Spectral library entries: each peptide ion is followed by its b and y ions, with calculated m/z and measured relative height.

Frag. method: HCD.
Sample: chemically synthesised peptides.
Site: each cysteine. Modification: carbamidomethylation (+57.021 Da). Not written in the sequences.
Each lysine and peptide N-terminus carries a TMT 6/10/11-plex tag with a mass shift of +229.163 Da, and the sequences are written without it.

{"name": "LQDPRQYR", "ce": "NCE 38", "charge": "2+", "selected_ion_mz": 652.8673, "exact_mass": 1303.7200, "peak_list": [[175.119,6,"y1+"],[338.182,1,"y2+"],[343.254,8,"b1+"],[360.201,15,"y5++"],[466.241,2,"y3+"],[471.313,6,"b2+"],[586.340,100,"b3+"],[719.395,46,"y5+"],[1130.616,1,"b7+"]]}

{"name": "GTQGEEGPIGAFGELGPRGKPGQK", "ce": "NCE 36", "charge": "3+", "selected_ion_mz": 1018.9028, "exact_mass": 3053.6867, "peak_list": [[287.192,22,"b1+"],[376.276,38,"y1+"],[388.239,19,"b2+"],[504.334,6,"y2+"],[516.298,28,"b3+"],[573.319,9,"b4+"],[658.409,59,"y4+"],[663.424,12,"y8++"],[691.935,12,"y9++"],[702.362,38,"b5+"],[748.477,72,"y10++"],[831.405,66,"b6+"],[841.509,16,"y12++"],[888.426,31,"b7+"],[915.044,19,"y13++"],[950.562,6,"y14++"],[979.073,38,"y15++"],[992.010,12,"b18++"],[1072.688,12,"y6+"],[1084.141,44,"y17++"],[1098.563,25,"b9+"],[1112.652,100,"y18++"],[1155.584,12,"b10+"],[1177.173,38,"y19++"],[1199.150,19,"b20++"],[1226.621,19,"b11+"],[1247.676,9,"b21++"],[1270.205,47,"y21++"],[1334.235,6,"y22++"],[1340.216,16,"b23++"],[1373.690,6,"b12+"],[1384.758,9,"y23++"],[1559.754,16,"b14+"]]}

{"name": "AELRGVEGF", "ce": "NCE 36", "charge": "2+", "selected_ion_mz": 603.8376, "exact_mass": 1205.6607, "peak_list": [[166.086,52,"y1+"],[223.108,39,"y2+"],[301.207,20,"b1+"],[350.221,37,"b4++"],[352.150,6,"y3+"],[378.732,13,"b5++"],[428.266,14,"b6++"],[430.250,62,"b2+"],[492.787,100,"b7++"],[521.298,27,"b8++"],[543.334,27,"b3+"],[664.341,8,"y6+"],[699.435,4,"b4+"],[777.425,75,"y7+"],[855.525,1,"b6+"],[906.468,24,"y8+"],[984.568,4,"b7+"],[1041.589,3,"b8+"]]}

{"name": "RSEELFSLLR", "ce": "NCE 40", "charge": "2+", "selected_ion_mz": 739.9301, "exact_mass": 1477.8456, "peak_list": [[175.119,100,"y1+"],[288.203,8,"y2+"],[386.271,14,"b1+"],[401.287,5,"y3+"],[422.740,11,"b5++"],[473.303,2,"b2+"],[488.319,5,"y4+"],[496.274,17,"b6++"],[539.790,35,"b7++"],[596.332,8,"b8++"],[602.346,7,"b3+"],[635.388,6,"y5+"],[748.472,12,"y6+"],[844.473,9,"b5+"],[877.514,8,"y7+"],[991.541,6,"b6+"],[1006.557,4,"y8+"],[1078.573,11,"b7+"],[1093.589,14,"y9+"],[1191.657,5,"b8+"]]}

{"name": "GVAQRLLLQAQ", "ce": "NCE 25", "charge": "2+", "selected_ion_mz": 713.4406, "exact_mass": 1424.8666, "peak_list": [[147.076,20,"y1+"],[218.114,23,"y2+"],[287.192,5,"b1+"],[346.172,11,"y3+"],[386.260,11,"b2+"],[427.774,5,"b6++"],[459.256,6,"y4+"],[484.316,10,"b7++"],[540.858,12,"b8++"],[604.887,65,"b9++"],[640.406,100,"b10++"],[685.424,6,"y6+"],[741.457,6,"b5+"],[967.625,10,"b7+"],[1040.621,5,"y9+"],[1080.709,14,"b8+"],[1208.768,4,"b9+"],[1279.805,5,"b10+"]]}

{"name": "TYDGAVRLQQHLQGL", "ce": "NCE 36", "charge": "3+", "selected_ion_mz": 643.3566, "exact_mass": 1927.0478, "peak_list": [[132.102,8,"y1+"],[189.123,3,"y2+"],[317.182,6,"y3+"],[331.218,3,"b1+"],[494.281,4,"b2+"],[496.772,5,"b7++"],[553.314,3,"b8++"],[567.325,3,"y5+"],[609.308,20,"b3+"],[617.343,27,"b9++"],[660.381,3,"y12++"],[666.330,4,"b4+"],[681.372,100,"b10++"],[737.367,7,"b5+"],[749.902,83,"b11++"],[806.444,14,"b12++"],[836.435,2,"b6+"],[1361.737,2,"b10+"]]}

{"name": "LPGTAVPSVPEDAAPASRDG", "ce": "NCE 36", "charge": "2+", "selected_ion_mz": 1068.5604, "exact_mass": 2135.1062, "peak_list": [[343.254,100,"b1+"],[347.167,2,"y3+"],[434.199,3,"y4+"],[440.307,2,"b2+"],[497.328,4,"b3+"],[543.247,1,"y11++"],[598.376,12,"b4+"],[602.289,12,"y6+"],[669.413,28,"b5+"],[673.326,5,"y7+"],[744.363,61,"y8+"],[768.482,24,"b6+"],[859.390,7,"y9+"],[897.437,1,"y19++"],[952.567,3,"b8+"],[1031.044,1,"b19++"],[1051.635,5,"b9+"],[1085.486,18,"y11+"],[1184.554,2,"y12+"],[1271.586,2,"y13+"],[1368.639,32,"y14+"],[1392.757,2,"b12+"],[1467.707,3,"y15+"],[1538.745,2,"y16+"],[1696.814,1,"y18+"],[1793.866,11,"y19+"]]}

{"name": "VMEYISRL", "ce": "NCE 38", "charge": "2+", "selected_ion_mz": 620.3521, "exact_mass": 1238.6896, "peak_list": [[132.102,9,"y1+"],[329.239,46,"b1+"],[375.235,6,"y3+"],[460.279,26,"b2+"],[488.319,9,"y4+"],[554.805,46,"b7++"],[589.322,83,"b3+"],[651.382,34,"y5+"],[752.385,100,"b4+"],[780.425,14,"y6+"],[865.469,40,"b5+"],[911.466,51,"y7+"],[952.501,20,"b6+"]]}

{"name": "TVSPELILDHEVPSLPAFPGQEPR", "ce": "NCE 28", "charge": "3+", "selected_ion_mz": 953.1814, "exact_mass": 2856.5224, "peak_list": [[272.172,6,"y2+"],[430.286,1,"b2+"],[517.318,2,"b3+"],[667.880,14,"b10++"],[683.347,6,"y6+"],[732.401,77,"b11++"],[743.414,3,"b5+"],[781.935,100,"b12++"],[830.926,7,"y15++"],[856.498,4,"b6+"],[873.977,3,"b14++"],[888.439,1,"y16++"],[930.519,12,"b15++"],[969.582,6,"b7+"],[998.505,24,"y9+"],[1014.564,2,"b17++"],[1082.666,4,"b8+"],[1088.099,4,"b18++"],[1111.589,1,"y10+"],[1197.693,12,"b9+"],[1293.686,3,"b22++"],[1295.674,55,"y12+"],[1394.743,10,"y13+"],[1463.794,2,"b11+"],[1523.785,3,"y14+"],[1562.863,2,"b12+"]]}

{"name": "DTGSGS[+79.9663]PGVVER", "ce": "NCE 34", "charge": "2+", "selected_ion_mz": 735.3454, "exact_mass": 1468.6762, "peak_list": [[175.119,38,"y1+"],[304.162,7,"y2+"],[345.197,21,"b1+"],[403.230,14,"y3+"],[446.245,7,"b2+"],[502.298,3,"y4+"],[503.266,5,"b3+"],[559.320,2,"y5+"],[590.298,7,"b4+"],[647.320,8,"b5+"],[656.373,100,"y6+"],[814.318,2,"b6+"],[1067.461,2,"b9+"]]}

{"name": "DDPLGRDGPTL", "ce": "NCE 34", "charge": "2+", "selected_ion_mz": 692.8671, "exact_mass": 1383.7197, "peak_list": [[233.150,2,"y2+"],[330.202,5,"y3+"],[345.197,20,"b1+"],[387.224,1,"y4+"],[442.245,4,"b6++"],[460.224,100,"b2+"],[499.759,23,"b7++"],[528.270,3,"b8++"],[557.277,3,"b3+"],[576.796,2,"b9++"],[627.320,5,"b10++"],[670.361,8,"b4+"],[715.373,3,"y7+"],[727.382,4,"b5+"],[925.510,53,"y9+"],[1040.537,5,"y10+"]]}

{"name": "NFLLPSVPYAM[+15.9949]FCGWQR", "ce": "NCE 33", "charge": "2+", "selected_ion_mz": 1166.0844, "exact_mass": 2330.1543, "peak_list": [[175.119,5,"y1+"],[303.178,1,"y2+"],[344.213,20,"b1+"],[491.282,39,"b2+"],[546.278,2,"y4+"],[604.366,87,"b3+"],[666.287,1,"y10++"],[706.309,2,"y5+"],[717.450,100,"b4+"],[853.377,3,"y6+"],[901.534,9,"b6+"],[1000.603,13,"b7+"],[1331.566,6,"y10+"],[1614.719,10,"y13+"],[1727.803,2,"y14+"]]}

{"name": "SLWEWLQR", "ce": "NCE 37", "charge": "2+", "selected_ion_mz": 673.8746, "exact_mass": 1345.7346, "peak_list": [[175.119,53,"y1+"],[303.178,9,"y2+"],[317.202,27,"b1+"],[416.262,6,"y3+"],[430.286,27,"b2+"],[602.341,40,"y4+"],[616.366,25,"b3+"],[731.383,11,"y5+"],[745.408,100,"b4+"],[917.463,24,"y6+"],[931.488,51,"b5+"],[1030.547,17,"y7+"],[1044.572,22,"b6+"],[1172.630,15,"b7+"]]}